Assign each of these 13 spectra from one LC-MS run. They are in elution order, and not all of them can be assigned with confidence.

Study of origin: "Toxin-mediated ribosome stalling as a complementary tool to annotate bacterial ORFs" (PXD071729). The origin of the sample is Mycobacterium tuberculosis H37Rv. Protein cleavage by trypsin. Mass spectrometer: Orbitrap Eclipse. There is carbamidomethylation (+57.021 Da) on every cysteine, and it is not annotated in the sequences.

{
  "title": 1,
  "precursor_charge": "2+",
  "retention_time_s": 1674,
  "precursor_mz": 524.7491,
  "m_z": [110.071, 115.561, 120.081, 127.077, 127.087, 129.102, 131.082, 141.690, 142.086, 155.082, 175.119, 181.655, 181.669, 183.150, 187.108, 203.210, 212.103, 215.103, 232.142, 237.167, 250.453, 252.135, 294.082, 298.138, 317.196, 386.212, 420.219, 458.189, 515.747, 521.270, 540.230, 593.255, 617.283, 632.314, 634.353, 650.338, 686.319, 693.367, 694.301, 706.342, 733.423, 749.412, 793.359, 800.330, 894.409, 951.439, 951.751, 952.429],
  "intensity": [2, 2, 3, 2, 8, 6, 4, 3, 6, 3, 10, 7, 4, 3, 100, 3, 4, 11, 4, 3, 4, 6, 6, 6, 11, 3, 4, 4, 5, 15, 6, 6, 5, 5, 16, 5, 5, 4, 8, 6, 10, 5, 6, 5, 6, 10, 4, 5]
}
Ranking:
1. PGTSLSESDR	confident
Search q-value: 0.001
From protein: ESX-2 secretion system protein EccE2 (eccE2, P9WJE7)
Fragment annotation:
| m/z | ion |
|---|---|
| 127.087 | a2 |
| 155.082 | b2 |
| 175.119 | y1 |
| 515.747 | parent-H2O^2+ |
| 593.255 | y5 |
| 706.342 | y6 |
| 793.359 | y7 |
| 894.409 | y8 |
| 951.439 | y9 |

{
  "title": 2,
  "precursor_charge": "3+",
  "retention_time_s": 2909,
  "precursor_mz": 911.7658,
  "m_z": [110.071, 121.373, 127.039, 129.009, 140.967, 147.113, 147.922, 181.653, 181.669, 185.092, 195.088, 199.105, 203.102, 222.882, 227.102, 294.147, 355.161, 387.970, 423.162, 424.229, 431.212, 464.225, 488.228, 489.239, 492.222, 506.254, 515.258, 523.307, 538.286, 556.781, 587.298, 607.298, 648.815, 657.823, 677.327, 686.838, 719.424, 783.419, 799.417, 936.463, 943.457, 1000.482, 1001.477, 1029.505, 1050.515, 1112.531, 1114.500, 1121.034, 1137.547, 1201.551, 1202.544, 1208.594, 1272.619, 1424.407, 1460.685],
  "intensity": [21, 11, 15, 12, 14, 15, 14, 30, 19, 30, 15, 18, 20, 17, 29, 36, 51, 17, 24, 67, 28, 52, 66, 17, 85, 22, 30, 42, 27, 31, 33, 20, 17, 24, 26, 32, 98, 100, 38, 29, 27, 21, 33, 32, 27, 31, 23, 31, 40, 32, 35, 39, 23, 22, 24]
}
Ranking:
1. PEQHPPITETTTGAASNGCPVVGHM(+15.99)K with an M+1 precursor	confident
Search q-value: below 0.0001
From protein: Catalase-peroxidase (katG, P9WIE5)
Fragment annotation:
| m/z | ion |
|---|---|
| 110.071 | immonium H |
| 147.113 | y1 |
| 185.092 | internal TT-H2O |
| 195.088 | internal GH |
| 199.105 | a2 |
| 203.102 | internal TT |
| 227.102 | b2 |
| 294.147 | y2 |
| 355.161 | b3 |
| 424.229 | y4-CH4SO |
| 431.212 | y3 |
| 464.225 | a4 |
| 488.228 | y4 |
| 492.222 | b4 |
| 506.254 | b9-H2O^2+ |
| 515.258 | b9^2+ |
| 538.286 | internal PPITE |
| 556.781 | b10-H2O^2+ |
| 587.298 | y5 |
| 607.298 | b11-H2O^2+ |
| 657.823 | b12-H2O^2+ |
| 719.424 | y7-CH4SO |
| 783.419 | y7 |
| 799.417 | b7 |
| 943.457 | y8 |
| 1000.482 | y9 |
| 1001.477 | y9 M+1 |
| 1029.505 | b9 |
| 1050.515 | y10-CH4SO |
| 1112.531 | b10-H2O |
| 1114.500 | y10 |
| 1121.034 | y22^2+ |
| 1137.547 | y11-CH4SO |
| 1201.551 | y11 |
| 1460.685 | b14 |

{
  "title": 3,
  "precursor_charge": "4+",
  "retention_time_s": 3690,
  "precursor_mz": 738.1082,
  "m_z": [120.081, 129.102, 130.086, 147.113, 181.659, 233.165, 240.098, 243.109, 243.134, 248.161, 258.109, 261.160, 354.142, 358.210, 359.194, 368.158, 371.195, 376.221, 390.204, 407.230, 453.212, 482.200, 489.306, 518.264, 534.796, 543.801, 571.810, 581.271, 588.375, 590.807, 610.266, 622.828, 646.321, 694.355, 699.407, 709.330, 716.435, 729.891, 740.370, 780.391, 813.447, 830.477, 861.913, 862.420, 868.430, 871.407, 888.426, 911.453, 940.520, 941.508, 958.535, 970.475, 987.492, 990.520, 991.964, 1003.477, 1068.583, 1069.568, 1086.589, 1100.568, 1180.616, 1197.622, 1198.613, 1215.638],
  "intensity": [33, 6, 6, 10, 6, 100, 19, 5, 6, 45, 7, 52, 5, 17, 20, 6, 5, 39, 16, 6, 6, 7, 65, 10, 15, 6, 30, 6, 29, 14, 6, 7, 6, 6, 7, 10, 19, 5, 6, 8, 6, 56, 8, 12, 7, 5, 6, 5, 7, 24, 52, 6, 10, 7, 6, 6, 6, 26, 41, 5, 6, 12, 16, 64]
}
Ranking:
1. AGRDPATAQVCVYSSAGDPATLHEYRR with an M+1 precursor	possible
Fragment annotation:
| m/z | ion |
|---|---|
| 571.810 | y9^2+ |
| 740.370 | b8 |
| 780.391 | y14^2+ |
| 861.913 | y15^2+ |
| 862.420 | y15^2+ M+1 |
| 868.430 | b9 |
| 911.453 | y16^2+ |

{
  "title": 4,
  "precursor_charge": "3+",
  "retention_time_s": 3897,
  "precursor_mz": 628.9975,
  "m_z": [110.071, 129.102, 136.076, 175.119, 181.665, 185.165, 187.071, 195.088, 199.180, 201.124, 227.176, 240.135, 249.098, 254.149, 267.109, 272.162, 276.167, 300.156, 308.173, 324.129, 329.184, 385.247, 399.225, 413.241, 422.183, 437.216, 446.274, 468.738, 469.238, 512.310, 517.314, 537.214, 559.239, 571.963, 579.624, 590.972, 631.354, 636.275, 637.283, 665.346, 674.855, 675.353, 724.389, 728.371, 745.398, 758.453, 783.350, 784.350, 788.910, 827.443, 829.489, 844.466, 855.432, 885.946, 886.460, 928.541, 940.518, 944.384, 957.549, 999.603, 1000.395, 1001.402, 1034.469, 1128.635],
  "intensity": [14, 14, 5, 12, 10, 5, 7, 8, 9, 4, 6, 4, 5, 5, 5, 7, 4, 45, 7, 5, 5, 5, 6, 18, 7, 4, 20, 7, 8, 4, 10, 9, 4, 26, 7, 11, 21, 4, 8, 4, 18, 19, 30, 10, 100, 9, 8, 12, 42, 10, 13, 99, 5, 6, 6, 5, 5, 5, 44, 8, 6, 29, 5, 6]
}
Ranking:
1. IGHEVAIIDRDSAAFNR with an M+1 precursor	probable
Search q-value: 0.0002
From protein: Trk system potassium uptake protein TrkA (ceoB, I6XF25)
Fragment annotation:
| m/z | ion |
|---|---|
| 110.071 | immonium H |
| 175.119 | y1 |
| 308.173 | b3 |
| 437.216 | b4 |
| 468.738 | y8^2+ |
| 469.238 | y8^2+ M+1 |
| 571.963 | y15^3+ |
| 590.972 | y16^3+ |
| 665.346 | y6 |
| 674.855 | y12^2+ |
| 675.353 | y12^2+ M+1 |
| 724.389 | y13^2+ |
| 788.910 | y14^2+ |
| 855.432 | b16^2+ |
| 885.946 | y16^2+ |
| 1034.469 | y9-NH3 |

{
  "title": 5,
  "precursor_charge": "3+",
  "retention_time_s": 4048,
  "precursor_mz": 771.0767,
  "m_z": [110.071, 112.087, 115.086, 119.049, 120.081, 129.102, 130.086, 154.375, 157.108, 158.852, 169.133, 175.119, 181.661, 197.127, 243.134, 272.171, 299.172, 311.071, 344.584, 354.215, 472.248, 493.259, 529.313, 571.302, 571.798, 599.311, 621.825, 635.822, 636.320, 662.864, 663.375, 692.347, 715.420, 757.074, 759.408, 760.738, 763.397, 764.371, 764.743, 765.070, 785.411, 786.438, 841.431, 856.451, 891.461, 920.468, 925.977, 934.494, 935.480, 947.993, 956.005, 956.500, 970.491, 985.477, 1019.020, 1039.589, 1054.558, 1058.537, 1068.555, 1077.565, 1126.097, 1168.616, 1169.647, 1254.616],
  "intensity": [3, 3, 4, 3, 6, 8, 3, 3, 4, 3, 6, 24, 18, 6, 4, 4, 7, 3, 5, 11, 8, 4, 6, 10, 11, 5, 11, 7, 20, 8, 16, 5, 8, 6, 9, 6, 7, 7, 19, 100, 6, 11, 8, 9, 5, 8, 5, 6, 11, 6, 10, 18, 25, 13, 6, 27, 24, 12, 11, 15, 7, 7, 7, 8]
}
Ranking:
1. RGWAQSVAEREPGVASVSAPVR with an M+2 precursor	confident
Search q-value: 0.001
From protein: Probable transcriptional regulatory protein (Rv2989, O53238)
Fragment annotation:
| m/z | ion |
|---|---|
| 112.087 | immonium R-NH3 |
| 157.108 | y1-H2O |
| 175.119 | y1 |
| 354.215 | y3-NH3 |
| 493.259 | b9^2+ |
| 529.313 | y5 |
| 571.302 | b10^2+ |
| 599.311 | b5 |
| 635.822 | b11^2+ |
| 636.320 | b11^2+ M+1 |
| 662.864 | y13^2+ |
| 715.420 | y7 |
| 764.743 | parent-NH3^3+ |
| 785.411 | b7 |
| 786.438 | y8 |
| 841.431 | b16^2+ |
| 856.451 | b8 |
| 925.977 | b18-NH3^2+ |
| 934.494 | b18^2+ |
| 985.477 | b9 |
| 1039.589 | y11 |
| 1068.555 | y21-NH3^2+ |
| 1168.616 | y12 |

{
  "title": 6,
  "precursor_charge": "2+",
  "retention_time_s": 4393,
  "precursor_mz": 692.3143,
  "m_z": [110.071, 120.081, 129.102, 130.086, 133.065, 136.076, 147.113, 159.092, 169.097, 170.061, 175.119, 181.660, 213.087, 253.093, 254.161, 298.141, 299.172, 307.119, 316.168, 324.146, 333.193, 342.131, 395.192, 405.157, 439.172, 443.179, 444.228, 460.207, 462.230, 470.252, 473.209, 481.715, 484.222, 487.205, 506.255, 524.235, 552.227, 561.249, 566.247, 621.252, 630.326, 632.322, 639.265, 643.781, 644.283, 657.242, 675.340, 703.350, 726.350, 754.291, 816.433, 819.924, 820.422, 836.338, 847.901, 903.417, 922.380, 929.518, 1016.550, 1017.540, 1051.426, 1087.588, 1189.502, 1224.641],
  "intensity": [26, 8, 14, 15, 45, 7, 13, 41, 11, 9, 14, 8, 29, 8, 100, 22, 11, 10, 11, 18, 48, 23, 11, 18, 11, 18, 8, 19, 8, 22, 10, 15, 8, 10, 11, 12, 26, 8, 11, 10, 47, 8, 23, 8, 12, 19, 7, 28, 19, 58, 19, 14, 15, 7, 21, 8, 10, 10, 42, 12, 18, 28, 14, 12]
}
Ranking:
1. PPAEEDDPAEWK	probable
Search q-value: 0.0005
From protein: Adenosylhomocysteinase (ahcY, P9WGV3)
Fragment annotation:
| m/z | ion |
|---|---|
| 129.102 | y1-H2O |
| 130.086 | y1-NH3 |
| 147.113 | y1 |
| 159.092 | immonium W |
| 298.141 | internal PAE |
| 316.168 | y2-NH3 |
| 333.193 | y2 |
| 395.192 | b4 |
| 444.228 | y3-H2O |
| 484.222 | internal PAEW |
| 524.235 | b5 |
| 621.252 | b6-H2O |
| 630.326 | y5 |
| 639.265 | b6 |
| 643.781 | y11^2+ |
| 644.283 | y11^2+ M+1 |
| 754.291 | b7 |
| 922.380 | b9 |
| 1051.426 | b10 |
| 1189.502 | y10 |

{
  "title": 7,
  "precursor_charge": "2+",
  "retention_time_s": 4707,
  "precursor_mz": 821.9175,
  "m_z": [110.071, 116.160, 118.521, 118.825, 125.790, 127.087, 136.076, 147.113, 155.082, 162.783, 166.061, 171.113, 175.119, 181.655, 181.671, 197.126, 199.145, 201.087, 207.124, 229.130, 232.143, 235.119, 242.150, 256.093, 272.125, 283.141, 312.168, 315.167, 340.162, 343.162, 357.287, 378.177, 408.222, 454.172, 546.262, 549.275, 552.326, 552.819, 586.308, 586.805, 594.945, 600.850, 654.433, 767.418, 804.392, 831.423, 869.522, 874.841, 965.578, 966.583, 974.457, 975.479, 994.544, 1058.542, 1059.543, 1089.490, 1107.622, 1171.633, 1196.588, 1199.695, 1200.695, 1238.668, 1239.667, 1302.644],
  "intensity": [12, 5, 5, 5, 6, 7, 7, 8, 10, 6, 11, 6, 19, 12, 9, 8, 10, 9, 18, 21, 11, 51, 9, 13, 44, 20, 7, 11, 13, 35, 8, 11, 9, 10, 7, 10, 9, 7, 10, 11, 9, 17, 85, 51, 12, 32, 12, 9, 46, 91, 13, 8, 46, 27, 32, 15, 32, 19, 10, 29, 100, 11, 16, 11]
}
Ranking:
1. GPGQMLGGLPVGQM(+15.99)GAR with an M+1 precursor	possible
Fragment annotation:
| m/z | ion |
|---|---|
| 127.087 | a2 |
| 155.082 | b2 |
| 175.119 | y1 |
| 229.130 | y2-NH3 |
| 312.168 | a4 |
| 340.162 | b4 |
| 454.172 | b5-NH3 |
| 586.308 | y12^2+ |
| 586.805 | y12^2+ M+1 |
| 767.418 | y8-CH4SO |
| 831.423 | y8 |
| 994.544 | y11-CH4SO |
| 1058.542 | y11 |
| 1059.543 | y11 M+1 |
| 1107.622 | y12-CH4SO |
| 1171.633 | y12 |
| 1238.668 | y13-CH4SO |
| 1239.667 | y13-CH4SO M+1 |
| 1302.644 | y13 |

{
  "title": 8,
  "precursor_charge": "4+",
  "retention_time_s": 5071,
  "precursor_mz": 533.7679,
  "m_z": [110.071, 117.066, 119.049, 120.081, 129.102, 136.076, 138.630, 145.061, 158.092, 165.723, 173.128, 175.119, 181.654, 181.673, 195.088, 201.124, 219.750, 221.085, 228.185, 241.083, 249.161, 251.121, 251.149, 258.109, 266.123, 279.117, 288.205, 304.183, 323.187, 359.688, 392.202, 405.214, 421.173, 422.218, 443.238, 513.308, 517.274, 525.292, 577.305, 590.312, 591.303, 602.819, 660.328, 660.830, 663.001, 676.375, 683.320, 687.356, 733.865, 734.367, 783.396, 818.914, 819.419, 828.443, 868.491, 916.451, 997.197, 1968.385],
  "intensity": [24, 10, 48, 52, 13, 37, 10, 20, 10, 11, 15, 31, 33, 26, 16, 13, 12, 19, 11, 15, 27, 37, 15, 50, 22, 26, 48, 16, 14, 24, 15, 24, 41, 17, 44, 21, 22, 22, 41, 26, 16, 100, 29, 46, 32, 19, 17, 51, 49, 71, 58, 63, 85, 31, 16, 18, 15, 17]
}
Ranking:
1. GSGVGHAVFDGYRPWAGEIR with an M+1 precursor	probable
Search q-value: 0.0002
From protein: Large ribosomal subunit assembly factor BipA (typA, O06563)
Fragment annotation:
| m/z | ion |
|---|---|
| 110.071 | immonium H |
| 117.066 | a2 |
| 120.081 | immonium F |
| 136.076 | immonium Y |
| 145.061 | b2 |
| 158.092 | y1-NH3 |
| 175.119 | y1 |
| 258.109 | internal AGE |
| 288.205 | y2 |
| 602.819 | y10^2+ |
| 660.328 | y11^2+ |
| 660.830 | y11^2+ M+1 |
| 663.001 | y18^3+ |
| 733.865 | y12^2+ |
| 734.367 | y12^2+ M+1 |
| 783.396 | y13^2+ |
| 818.914 | y14^2+ |
| 819.419 | y14^2+ M+1 |
| 828.443 | y7 |

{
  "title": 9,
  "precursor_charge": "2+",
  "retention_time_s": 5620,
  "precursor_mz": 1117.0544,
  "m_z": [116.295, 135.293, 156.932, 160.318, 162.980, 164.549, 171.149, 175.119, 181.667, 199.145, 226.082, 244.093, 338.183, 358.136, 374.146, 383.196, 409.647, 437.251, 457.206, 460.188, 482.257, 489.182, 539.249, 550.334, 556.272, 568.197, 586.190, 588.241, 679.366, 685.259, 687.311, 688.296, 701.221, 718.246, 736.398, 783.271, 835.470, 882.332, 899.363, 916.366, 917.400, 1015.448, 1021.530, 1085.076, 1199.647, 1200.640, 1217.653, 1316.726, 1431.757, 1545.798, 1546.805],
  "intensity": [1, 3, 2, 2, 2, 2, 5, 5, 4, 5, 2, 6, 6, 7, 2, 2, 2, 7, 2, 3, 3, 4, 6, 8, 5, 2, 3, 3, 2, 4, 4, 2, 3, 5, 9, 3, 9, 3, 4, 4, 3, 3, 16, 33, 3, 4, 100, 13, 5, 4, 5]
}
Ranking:
1. VVDQNMNDVPVGEVGEIVYR with an M+1 precursor	confident
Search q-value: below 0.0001
From protein: Probable fatty-acid-CoA ligase FadD5 (Fatty-acid-CoA synthetase) (Fatty-acid-CoA synthase) (fadD5, O07411)
Fragment annotation:
| m/z | ion |
|---|---|
| 171.149 | a2 |
| 175.119 | y1 |
| 199.145 | b2 |
| 244.093 | internal DQ |
| 338.183 | y2 |
| 358.136 | internal DQN |
| 437.251 | y3 |
| 457.206 | internal VDQN |
| 460.188 | internal MNDV |
| 482.257 | internal PVGEV |
| 539.249 | b5-NH3 |
| 550.334 | y4 |
| 556.272 | b5 |
| 679.366 | y5 |
| 687.311 | b6 |
| 736.398 | y6 |
| 835.470 | y7 |
| 899.363 | b8-NH3 |
| 916.366 | b8 |
| 1015.448 | b9 |
| 1021.530 | y9 |
| 1199.647 | y11-H2O |
| 1200.640 | y11-NH3 |
| 1217.653 | y11 |
| 1316.726 | y12 |
| 1431.757 | y13 |
| 1545.798 | y14 |
| 1546.805 | y14 M+1 |

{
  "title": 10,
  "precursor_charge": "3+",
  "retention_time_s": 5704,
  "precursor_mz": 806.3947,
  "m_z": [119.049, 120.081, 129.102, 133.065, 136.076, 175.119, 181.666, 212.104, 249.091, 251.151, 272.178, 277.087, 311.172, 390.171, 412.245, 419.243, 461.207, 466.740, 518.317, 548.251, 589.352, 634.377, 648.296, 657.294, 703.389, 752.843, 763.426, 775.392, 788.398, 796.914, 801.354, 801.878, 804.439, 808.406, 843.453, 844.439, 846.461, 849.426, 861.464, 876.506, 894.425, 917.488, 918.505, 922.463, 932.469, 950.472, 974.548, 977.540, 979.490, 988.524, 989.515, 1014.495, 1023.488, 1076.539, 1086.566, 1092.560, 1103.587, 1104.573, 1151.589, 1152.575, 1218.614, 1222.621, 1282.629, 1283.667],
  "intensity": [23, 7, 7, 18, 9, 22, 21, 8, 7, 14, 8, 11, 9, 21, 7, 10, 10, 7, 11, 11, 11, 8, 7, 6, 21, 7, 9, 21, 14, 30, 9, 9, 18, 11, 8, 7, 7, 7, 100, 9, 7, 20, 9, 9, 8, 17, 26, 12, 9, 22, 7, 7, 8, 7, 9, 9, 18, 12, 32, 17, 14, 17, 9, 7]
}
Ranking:
1. APHLPFDATM(+15.99)TDELGTNAMVIR with an M+1 precursor	confident
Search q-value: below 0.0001
From protein: Glucose-6-phosphate 1-dehydrogenase 2 (zwf2, P9WN73)
Fragment annotation:
| m/z | ion |
|---|---|
| 120.081 | immonium F |
| 175.119 | y1 |
| 249.091 | internal TM(+15.99) |
| 251.151 | y4-NH3^2+ |
| 419.243 | b4 |
| 466.740 | b9-H2O^2+ |
| 518.317 | y4 |
| 589.352 | y5 |
| 648.296 | b12-H2O^2+ |
| 657.294 | b12^2+ |
| 703.389 | y6 |
| 804.439 | y7 |
| 843.453 | y8-H2O |
| 844.439 | y8-NH3 |
| 849.426 | b8 |
| 861.464 | y8 |
| 932.469 | b9-H2O |
| 950.472 | b9 |
| 974.548 | y9 |
| 1086.566 | y10-NH3 |
| 1103.587 | y10 |
| 1218.614 | y11 |

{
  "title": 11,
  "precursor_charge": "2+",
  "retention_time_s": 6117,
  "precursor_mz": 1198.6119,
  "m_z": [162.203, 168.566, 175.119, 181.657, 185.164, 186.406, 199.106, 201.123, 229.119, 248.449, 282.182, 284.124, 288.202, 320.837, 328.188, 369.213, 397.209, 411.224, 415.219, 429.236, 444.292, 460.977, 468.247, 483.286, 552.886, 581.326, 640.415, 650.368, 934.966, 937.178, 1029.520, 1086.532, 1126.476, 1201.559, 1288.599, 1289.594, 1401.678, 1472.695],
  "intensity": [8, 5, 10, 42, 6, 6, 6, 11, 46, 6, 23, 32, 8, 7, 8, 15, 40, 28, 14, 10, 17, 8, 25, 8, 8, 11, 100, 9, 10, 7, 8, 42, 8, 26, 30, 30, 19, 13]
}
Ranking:
1. VEVSLPADLALSN(+0.98)GGGCDPVGVIR	confident
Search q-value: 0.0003
From protein: Biotin-dependent acyl-coenzyme A carboxylase alpha3 subunit (accA3, P96890)
Fragment annotation:
| m/z | ion |
|---|---|
| 175.119 | y1 |
| 201.123 | a2 |
| 229.119 | b2 |
| 282.182 | internal LPA |
| 284.124 | internal PAD |
| 288.202 | y2 |
| 328.188 | b3 |
| 369.213 | internal SLPA |
| 397.209 | b4-H2O |
| 415.219 | b4 |
| 429.236 | internal EVSL |
| 444.292 | y4 |
| 468.247 | internal PADLA |
| 581.326 | internal PADLAL |
| 640.415 | y6 |
| 934.966 | y19^2+ |
| 1029.520 | y10 |
| 1086.532 | y11 |
| 1201.559 | y12 |
| 1288.599 | y13 |
| 1289.594 | y13 M+1 |
| 1401.678 | y14 |
| 1472.695 | y15 |

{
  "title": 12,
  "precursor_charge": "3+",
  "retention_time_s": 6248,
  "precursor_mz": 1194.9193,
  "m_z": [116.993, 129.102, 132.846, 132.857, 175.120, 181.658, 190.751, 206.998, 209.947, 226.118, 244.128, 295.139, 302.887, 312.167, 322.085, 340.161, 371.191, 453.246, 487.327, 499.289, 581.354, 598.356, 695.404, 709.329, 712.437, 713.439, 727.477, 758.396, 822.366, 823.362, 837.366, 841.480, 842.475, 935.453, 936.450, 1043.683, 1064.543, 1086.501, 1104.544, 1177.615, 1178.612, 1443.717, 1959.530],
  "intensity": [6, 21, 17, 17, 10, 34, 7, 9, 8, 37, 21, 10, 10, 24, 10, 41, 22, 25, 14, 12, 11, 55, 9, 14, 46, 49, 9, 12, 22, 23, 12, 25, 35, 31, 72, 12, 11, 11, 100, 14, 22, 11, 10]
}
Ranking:
1. AALDKVPALNPHQIDDLM(+15.99)MGCGLPGGESGFNIAR with an M+2 precursor	unlikely
2. AALDKVPALNPHQIDDLMM(+15.99)GCGLPGGESGFNIAR with an M+2 precursor	unlikely
The fragments leave the site open.
Fragment annotation (top candidate):
| m/z | ion |
|---|---|
| 175.120 | y1 |
| 371.191 | b4 |
| 499.289 | b5 |
| 598.356 | b6 |
| 695.404 | b7 |
| 709.329 | y14-NH3^2+ |
| 1104.544 | y11 |

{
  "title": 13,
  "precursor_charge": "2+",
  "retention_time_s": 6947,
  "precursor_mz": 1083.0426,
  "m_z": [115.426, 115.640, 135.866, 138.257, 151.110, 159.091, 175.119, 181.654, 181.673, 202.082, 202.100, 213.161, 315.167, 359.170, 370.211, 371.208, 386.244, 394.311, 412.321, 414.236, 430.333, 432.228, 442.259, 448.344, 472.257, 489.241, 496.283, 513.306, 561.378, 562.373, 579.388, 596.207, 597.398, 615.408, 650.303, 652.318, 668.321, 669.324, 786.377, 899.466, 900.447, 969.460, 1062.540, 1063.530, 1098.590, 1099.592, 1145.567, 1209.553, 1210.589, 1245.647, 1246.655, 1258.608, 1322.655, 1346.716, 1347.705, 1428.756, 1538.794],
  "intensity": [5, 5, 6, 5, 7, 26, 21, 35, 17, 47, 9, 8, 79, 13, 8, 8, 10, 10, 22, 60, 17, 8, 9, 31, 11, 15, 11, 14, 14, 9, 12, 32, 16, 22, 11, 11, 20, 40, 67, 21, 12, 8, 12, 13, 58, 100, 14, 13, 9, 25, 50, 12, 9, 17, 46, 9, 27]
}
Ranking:
1. TAWLAEGLLM(+15.99)YLPAEAQDR with an M+1 precursor	confident
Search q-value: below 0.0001
From protein: Putative S-adenosyl-L-methionine-dependent methyltransferase Rv0146 (Rv0146, P9WFJ3)
Fragment annotation:
| m/z | ion |
|---|---|
| 159.091 | immonium W |
| 175.119 | y1 |
| 359.170 | b3 |
| 472.257 | b4 |
| 489.241 | y4 |
| 786.377 | y7 |
| 899.466 | y8 |
| 1062.540 | y9 |
| 1145.567 | y10-CH4SO |
| 1209.553 | y10 |
| 1322.655 | y11 |
| 1428.756 | y13-CH4SO |